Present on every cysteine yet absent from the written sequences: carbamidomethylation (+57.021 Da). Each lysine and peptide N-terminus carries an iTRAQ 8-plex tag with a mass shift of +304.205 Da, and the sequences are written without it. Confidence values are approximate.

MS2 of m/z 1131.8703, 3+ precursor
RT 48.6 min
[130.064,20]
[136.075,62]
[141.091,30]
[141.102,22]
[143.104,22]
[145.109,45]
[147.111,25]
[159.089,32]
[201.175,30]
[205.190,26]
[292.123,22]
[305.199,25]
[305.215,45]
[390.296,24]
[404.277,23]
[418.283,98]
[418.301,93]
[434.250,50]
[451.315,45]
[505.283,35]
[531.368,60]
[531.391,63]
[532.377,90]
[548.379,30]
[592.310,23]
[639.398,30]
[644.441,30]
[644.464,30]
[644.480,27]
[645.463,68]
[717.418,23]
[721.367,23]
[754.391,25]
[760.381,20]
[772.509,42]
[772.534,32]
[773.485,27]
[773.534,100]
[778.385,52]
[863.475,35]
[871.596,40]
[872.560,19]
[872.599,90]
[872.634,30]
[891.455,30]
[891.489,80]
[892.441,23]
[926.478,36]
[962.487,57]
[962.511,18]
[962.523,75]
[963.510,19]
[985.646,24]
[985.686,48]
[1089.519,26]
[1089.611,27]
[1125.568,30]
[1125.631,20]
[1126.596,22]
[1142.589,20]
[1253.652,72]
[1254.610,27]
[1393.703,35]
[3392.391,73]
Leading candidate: EASEGIAYQWTYMVENQYGDDGMK
Conf.: 90%
Other possibilities: none
Chemical formula: C135[13C]14H221N35[15N]2O49S2; Calculated monoisotopic mass: 3392.5791 Da; Share of listed intensity explained: 25%; Bond coverage: 10 of 23; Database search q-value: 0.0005; Protein: PI-PLC X domain-containing protein (Ahy_B05g079574, A0A444ZA86); Protein positions: 292-315; Protein's organism: Arachis hypogaea; Neutral mass: 3392.589 Da; Order not fixed by the main ion series: S3-E4, W10-Q17, Y18-M23
Explained peaks:
[130.064,20] unknown
[136.075,62] Y immonium
[141.091,30] unknown
[141.102,22] unknown
[143.104,22] unknown
[145.109,45] unknown
[147.111,25] unknown
[159.089,32] W immonium
[201.175,30] unknown
[205.190,26] unknown
[292.123,22] unknown
[305.199,25] unknown
[305.215,45] whole tag
[390.296,24] unknown
[404.277,23] unknown
[418.283,98] unknown
[418.301,93] unknown
[434.250,50] b1
[451.315,45] y1
[505.283,35] b2
[531.368,60] unknown
[531.391,63] unknown
[532.377,90] unknown
[548.379,30] unknown
[592.310,23] unknown
[639.398,30] unknown
[644.441,30] unknown
[644.464,30] unknown
[644.480,27] unknown
[645.463,68] unknown
[717.418,23] unknown
[721.367,23] b4
[754.391,25] unknown
[760.381,20] b5-H2O
[772.509,42] unknown
[772.534,32] unknown
[773.485,27] unknown
[773.534,100] unknown
[778.385,52] b5
[863.475,35] a6
[871.596,40] unknown
[872.560,19] unknown
[872.599,90] unknown
[872.634,30] unknown
[891.455,30] unknown
[891.489,80] b6
[892.441,23] unknown
[926.478,36] unknown
[962.487,57] unknown
[962.511,18] b7
[962.523,75] unknown
[963.510,19] b7 isotope
[985.646,24] unknown
[985.686,48] unknown
[1089.519,26] y7
[1089.611,27] unknown
[1125.568,30] b8
[1125.631,20] unknown
[1126.596,22] unknown
[1142.589,20] unknown
[1253.652,72] b9
[1254.610,27] unknown
[1393.703,35] unknown
[3392.391,73] unknown

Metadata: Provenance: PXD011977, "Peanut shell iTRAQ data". The biological source of the sample is Arachis hypogaea. Experimental condition: run type: fraction series; material: shell; extract: high-pH reversed-phase peptide fraction; itraq channels: mixed treatment conditions. The digesting enzyme was trypsin. The experiment used TripleTOF 5600 as its mass spectrometer.